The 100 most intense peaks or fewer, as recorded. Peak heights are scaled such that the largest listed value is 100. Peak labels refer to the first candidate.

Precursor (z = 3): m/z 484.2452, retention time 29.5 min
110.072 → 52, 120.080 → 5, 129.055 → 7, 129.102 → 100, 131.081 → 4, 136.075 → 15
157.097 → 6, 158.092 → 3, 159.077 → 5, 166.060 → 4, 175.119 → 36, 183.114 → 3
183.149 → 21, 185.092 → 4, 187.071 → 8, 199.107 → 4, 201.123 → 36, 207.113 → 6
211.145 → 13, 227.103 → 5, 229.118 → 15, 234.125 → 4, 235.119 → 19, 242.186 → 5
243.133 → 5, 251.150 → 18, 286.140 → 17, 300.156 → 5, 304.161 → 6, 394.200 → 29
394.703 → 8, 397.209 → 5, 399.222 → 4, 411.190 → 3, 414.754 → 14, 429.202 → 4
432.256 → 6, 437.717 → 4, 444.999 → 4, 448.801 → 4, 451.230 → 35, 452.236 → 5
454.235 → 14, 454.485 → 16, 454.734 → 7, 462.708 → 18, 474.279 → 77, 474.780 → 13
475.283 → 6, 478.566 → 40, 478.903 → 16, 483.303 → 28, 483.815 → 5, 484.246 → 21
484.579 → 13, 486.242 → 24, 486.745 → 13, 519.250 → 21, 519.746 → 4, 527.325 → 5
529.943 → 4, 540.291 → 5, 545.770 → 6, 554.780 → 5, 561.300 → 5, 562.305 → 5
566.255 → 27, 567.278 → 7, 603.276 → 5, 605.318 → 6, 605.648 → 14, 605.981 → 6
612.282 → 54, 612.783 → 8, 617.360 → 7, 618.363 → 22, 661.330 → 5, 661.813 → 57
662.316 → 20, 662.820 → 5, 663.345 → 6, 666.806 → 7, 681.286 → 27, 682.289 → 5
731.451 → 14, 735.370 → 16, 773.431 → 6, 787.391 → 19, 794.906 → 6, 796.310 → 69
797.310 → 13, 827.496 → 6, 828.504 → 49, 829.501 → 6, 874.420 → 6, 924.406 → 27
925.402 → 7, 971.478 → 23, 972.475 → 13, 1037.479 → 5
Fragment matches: 175.119 = y1 +R; 304.161 = y2 +E; 451.230 = y3 +F; 566.255 = y4 +D; 681.286 = y5 +D; 796.310 = y6 +D; 924.406 = y7 +K; 462.708 = y7 2+; 1037.479 = y8 +L; 519.250 = y8 2+; 612.282 = y10 2+ +GE; 661.813 = y11 2+ +V; 527.325 = b5; 158.092 = y1-NH3; 603.276 = y10-H2O 2+; 211.145 = b2-NH3; 397.209 = b4-NH3; 199.107 = b4-NH3 2+; 478.566 = p-NH3 3+; 484.246 = p 3+; 286.140 = VGE internal; 300.156 = GEL internal; 399.222 = VGEL internal; 120.080 = imm(F); 452.236 = y3 isotope; 478.903 = p-NH3 3+ isotope; 484.579 = p 3+ isotope; 612.783 = y10 2+ isotope; 662.316 = y11 2+ isotope; 662.820 = y11 2+ 2nd isotope; 682.289 = y5 isotope; 797.310 = y6 isotope; 925.402 = y7 isotope
Interpretation: KVGELKDDDFER (high)
Modified residues: none
Calculated mass: 1449.7100 Da
Intensity explained: 40%
Bond coverage: 10 of 11
Protein: Dual specificity mitogen-activated protein kinase kinase 2 (MAP2K2, P36507)
Taxon: Homo sapiens
Neutral mass: 1449.714 Da

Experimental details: Sample from Homo sapiens. Which fragmentation method? HCD.